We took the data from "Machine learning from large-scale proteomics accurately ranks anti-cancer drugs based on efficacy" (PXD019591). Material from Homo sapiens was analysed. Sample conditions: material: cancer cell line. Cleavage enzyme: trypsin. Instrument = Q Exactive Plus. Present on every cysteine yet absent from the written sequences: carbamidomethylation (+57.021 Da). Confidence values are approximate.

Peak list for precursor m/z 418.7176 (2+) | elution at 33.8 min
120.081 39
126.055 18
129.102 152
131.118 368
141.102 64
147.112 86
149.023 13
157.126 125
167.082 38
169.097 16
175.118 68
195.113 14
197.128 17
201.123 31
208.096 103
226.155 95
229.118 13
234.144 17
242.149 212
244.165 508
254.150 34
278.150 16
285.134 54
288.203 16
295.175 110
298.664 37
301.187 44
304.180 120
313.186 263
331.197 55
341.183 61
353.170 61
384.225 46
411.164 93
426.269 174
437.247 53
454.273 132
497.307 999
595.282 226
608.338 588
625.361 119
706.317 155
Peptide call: LQAIS(ph)PK, probability 50%; LQALS(ph)PK, probability 50%
Measured neutral mass: 835.421 Da
Ions assigned under the best match: 497.307 [y5-98], 244.165 [y2], 313.186 [b3], 595.282 [y5], 242.149 [b2], 426.269 [b4], 706.317 [y6-17], 129.102 [y1-18], 625.361 [y6-98], 295.175 [b3-18], 226.155 [y2-18], 411.164 [y3], 147.112 [y1], 353.170 [y6-18^2]